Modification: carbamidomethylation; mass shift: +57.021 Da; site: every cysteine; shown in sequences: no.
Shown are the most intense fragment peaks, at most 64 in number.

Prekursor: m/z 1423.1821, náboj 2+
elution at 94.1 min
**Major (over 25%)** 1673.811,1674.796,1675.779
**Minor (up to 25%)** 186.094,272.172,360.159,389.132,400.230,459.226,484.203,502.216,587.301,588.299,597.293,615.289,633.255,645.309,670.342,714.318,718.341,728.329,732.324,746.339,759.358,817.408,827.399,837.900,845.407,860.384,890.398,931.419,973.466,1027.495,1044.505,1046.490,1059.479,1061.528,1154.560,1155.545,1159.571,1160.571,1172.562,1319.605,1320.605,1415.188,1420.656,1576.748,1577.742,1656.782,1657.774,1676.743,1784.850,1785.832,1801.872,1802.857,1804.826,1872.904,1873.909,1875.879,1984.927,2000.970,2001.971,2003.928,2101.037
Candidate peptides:
1) ISGEDLMVQAQPGVTCLGVMNGGMQPR [0.99]
Modifications: only the fixed ones; Precursor mass error: +3.7 ppm; Bonds covered: 17 of 26; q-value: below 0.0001; Precursor neutral mass: 2844.350 Da; Order not fixed by the main ion series: I1-D5, L6-M7, G13-V14, G18-V19, G23-M24, P26-R27
Peak annotations: [(272.172, "y(2)"), (360.159, "int. DLM"), (389.132, "int. SGED"), (400.230, "y(3)"), (459.226, "int. DLMV"), (484.203, "b(5)-H2O"), (502.216, "b(5)"), (588.299, "y(5)"), (597.293, "b(6)-H2O"), (645.309, "y(6)"), (718.341, "a(7)"), (728.329, "b(7)-H2O"), (746.339, "b(7)"), (759.358, "y(7)"), (827.399, "b(8)-H2O"), (845.407, "b(8)"), (890.398, "y(8)"), (973.466, "b(9)"), (1044.505, "b(10)"), (1046.490, "y(10)"), (1154.560, "b(11)-H2O"), (1155.545, "b(11)-NH3"), (1159.571, "y(11)"), (1160.571, "y(11) iso1"), (1172.562, "b(11)"), (1319.605, "y(12)"), (1320.605, "y(12) iso1"), (1420.656, "y(13)"), (1576.748, "y(15)"), (1577.742, "y(15) iso1"), (1656.782, "y(16)-NH3"), (1657.774, "y(16)-NH3 iso1"), (1673.811, "y(16)"), (1801.872, "y(17)"), (1872.904, "y(18)"), (1873.909, "y(18) iso1"), (2000.970, "y(19)")]

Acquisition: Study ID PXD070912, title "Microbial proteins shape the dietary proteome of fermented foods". The sample: material: tempeh; extract: SDS lysate, S-Trap tryptic peptides. For digestion, trypsin was used. The measurements used Orbitrap Exploris 480 as the mass spectrometer and HCD for fragmentation.